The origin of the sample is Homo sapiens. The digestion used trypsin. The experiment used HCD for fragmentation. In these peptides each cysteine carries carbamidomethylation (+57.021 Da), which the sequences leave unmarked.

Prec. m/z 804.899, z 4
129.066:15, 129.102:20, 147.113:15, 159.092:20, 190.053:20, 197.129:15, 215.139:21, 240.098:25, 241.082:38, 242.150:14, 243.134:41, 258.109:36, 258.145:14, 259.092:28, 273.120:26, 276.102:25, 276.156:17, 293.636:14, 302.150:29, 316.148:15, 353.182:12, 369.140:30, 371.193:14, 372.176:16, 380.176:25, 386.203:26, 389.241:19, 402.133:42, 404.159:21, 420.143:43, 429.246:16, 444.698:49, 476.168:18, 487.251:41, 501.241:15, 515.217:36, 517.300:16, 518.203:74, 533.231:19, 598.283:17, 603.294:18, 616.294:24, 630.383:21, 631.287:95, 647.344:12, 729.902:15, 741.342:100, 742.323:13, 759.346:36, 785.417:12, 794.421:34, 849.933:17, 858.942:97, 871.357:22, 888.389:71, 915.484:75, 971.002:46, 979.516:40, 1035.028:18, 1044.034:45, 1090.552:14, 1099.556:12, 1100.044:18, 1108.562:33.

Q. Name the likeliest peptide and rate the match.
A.
- M(ox)QQNIQELEEQLEEEESARQKLQLEK, 0.99

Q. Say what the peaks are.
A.
  147.113 y1
  276.156 y2
  389.241 y3
  517.300 y4
  630.383 y5
  729.902 y12++
  794.421 y13++
  858.942 y14++
  915.484 y15++
  979.516 y16++
  1044.034 y17++
  1108.562 y18++
  276.102 b2
  404.159 b3
  518.203 b4
  631.287 b5
  759.346 b6
  888.389 b7
  129.102 y1-H2O
  258.145 y2-H2O
  785.417 y13-H2O++
  849.933 y14-H2O++
  971.002 y16-NH3++
  1035.028 y17-H2O++
  1099.556 y18-H2O++
  1100.044 y18-NH3++
  741.342 b6-H2O
  742.323 b6-NH3
  871.357 b7-NH3
  603.294 a5
  215.139 internal EL-CO
  240.098 internal QE-H2O
  241.082 internal EE-H2O
  242.150 internal IQ
  243.134 internal EL
  258.109 internal QE
  259.092 internal EE
  353.182 internal IQE-H2O
  371.193 internal IQE
  372.176 internal ELE